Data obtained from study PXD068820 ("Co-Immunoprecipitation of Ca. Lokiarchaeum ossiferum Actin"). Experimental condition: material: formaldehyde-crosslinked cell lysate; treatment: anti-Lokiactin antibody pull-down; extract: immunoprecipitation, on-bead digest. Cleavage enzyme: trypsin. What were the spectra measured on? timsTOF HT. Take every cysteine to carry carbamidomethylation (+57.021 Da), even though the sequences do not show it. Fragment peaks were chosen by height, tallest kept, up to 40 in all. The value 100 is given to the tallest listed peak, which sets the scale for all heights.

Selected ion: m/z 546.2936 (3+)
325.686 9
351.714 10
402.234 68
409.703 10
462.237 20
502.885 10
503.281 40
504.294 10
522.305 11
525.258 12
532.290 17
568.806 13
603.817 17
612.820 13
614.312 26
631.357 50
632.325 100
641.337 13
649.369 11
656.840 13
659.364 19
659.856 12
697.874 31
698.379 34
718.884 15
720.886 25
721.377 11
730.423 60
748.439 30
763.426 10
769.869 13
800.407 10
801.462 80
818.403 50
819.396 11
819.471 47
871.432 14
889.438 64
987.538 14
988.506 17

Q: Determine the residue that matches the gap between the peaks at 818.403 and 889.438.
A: They sit 71.035 apart, and that matches alanine (A) (residue mass 71.037).

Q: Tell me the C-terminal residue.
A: It is lysine (K).

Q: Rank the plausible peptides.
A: ELLGHVVAWETPTGK, secure

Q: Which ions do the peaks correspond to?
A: 402.234 -> y4; 503.281 -> y5; 632.325 -> y6; 818.403 -> y7; 409.703 -> y7++; 889.438 -> y8; 988.506 -> y9; 612.820 -> y11++; 641.337 -> y12++; 697.874 -> y13++; 649.369 -> b6; 748.439 -> b7; 819.471 -> b8; 614.312 -> y6-H2O; 871.432 -> y8-H2O; 603.817 -> y11-H2O++; 532.290 -> b5-H2O; 631.357 -> b6-H2O; 730.423 -> b7-H2O; 801.462 -> b8-H2O; 987.538 -> b9-H2O; 698.379 -> y13++ iso1

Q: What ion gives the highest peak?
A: The peak at m/z 632.325 comes from y6, that is, the last 6 residues (ETPTGK), charge 1+.

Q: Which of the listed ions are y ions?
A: y4, y5, y6, y7, y8, y9, y11, y12 and y13.

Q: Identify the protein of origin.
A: 50S ribosomal protein L35Ae (NEF87_004526, A0ABY6I094), residues 44 to 58.

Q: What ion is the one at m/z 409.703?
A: m/z 409.703 represents y7++, namely the last 7 residues (WETPTGK), charge 2+.